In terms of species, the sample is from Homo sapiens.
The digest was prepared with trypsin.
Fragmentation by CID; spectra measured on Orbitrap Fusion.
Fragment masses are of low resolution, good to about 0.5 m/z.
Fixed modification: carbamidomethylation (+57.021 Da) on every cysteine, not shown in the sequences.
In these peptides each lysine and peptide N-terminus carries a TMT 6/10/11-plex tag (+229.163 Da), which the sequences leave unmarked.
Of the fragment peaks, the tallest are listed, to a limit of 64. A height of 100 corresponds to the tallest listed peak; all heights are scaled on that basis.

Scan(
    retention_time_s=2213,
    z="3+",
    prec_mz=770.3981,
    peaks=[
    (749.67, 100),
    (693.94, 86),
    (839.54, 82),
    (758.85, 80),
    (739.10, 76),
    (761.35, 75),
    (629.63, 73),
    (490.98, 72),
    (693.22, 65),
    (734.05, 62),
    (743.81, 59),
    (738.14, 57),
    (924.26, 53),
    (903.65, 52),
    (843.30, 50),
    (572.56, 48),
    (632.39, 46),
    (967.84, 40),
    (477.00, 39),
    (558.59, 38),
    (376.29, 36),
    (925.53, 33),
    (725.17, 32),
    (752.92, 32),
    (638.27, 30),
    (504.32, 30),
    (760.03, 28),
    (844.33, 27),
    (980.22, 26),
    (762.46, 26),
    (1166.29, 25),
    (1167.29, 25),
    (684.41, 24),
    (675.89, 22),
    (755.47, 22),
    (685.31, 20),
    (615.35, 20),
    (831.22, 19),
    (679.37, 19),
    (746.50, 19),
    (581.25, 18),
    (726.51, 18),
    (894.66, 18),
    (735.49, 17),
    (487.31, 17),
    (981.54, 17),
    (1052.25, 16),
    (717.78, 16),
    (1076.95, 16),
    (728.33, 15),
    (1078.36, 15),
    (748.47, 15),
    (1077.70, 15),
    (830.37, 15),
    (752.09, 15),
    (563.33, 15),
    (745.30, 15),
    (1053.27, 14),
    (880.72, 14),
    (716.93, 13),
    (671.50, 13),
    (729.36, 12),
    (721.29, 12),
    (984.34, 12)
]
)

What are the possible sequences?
{"LTHFDHYNQYEQQK": "99%"}

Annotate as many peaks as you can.
m/z 376.29: y1
m/z 487.31: y2-NH3
m/z 490.98: b6(2+)
m/z 504.32: y2
m/z 563.33: b3-H2O or b7-H2O(2+)
m/z 572.56: b7(2+)
m/z 581.25: b3
m/z 615.35: y3-NH3
m/z 629.63: b8(2+)
m/z 632.39: y3
m/z 684.41: b9-H2O(2+)
m/z 693.22: b9(2+)
m/z 728.33: b4
m/z 734.05: y9(2+)
m/z 761.35: y4
m/z 762.46: y4+i
m/z 830.37: b11-H2O(2+)
m/z 839.54: b11(2+)
m/z 843.30: b5
m/z 844.33: b5+i
m/z 903.65: b12(2+)
m/z 924.26: y5
m/z 967.84: b13(2+)
m/z 984.34: y13(2+)

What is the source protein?
Chromodomain-helicase-DNA-binding protein 7 (CHD7, Q9P2D1), residues 66 to 79.

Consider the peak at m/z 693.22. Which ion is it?
The ion b9(2+) gives the peak at m/z 693.22; it corresponds to the first 9 residues (LTHFDHYNQ), charge 2+.